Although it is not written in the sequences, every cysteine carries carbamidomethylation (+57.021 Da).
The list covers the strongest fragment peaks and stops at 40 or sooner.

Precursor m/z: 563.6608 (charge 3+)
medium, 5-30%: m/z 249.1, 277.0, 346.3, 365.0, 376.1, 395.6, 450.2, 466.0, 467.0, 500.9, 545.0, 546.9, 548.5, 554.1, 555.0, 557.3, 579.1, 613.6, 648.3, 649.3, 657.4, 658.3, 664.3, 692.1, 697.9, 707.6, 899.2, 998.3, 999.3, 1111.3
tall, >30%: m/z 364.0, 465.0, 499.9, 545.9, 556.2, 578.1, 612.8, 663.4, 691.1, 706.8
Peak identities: {"249.1": "a2+", "277.0": "b2+", "346.3": "y6++", "364.0": "y3+", "365.0": "y3+ iso1", "376.1": "b3+", "395.6": "y7++", "450.2": "b8++", "465.0": "y4+", "466.0": "y4+ iso1", "499.9": "b9++", "556.2": "b10++", "578.1": "y5+", "579.1": "y5+ iso1", "612.8": "b11++", "648.3": "y12-H2O++", "657.4": "y12++ or b6+", "663.4": "b12++", "691.1": "y6+", "692.1": "y6+ iso1", "697.9": "y13-H2O++", "706.8": "y13++", "899.2": "b8+", "998.3": "b9+", "1111.3": "b10+"}
Top candidate: IYVPIALEVLITCGK [very high]
Mods: only the fixed ones | Elemental formula: C79H133N17O21S | Theoretical neutral mass: 1687.9583 Da | Mass error: +1.4 ppm | Bond coverage: 7 of 14 | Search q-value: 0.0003 | Neutral mass: 1687.961 Da | Order not shown by the fragments: I1-Y2, P4-E8, C13-K15

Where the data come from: The proteins underwent trypsin digestion. Peptide fragmentation: CID. Fragment tolerance: 0.5 m/z.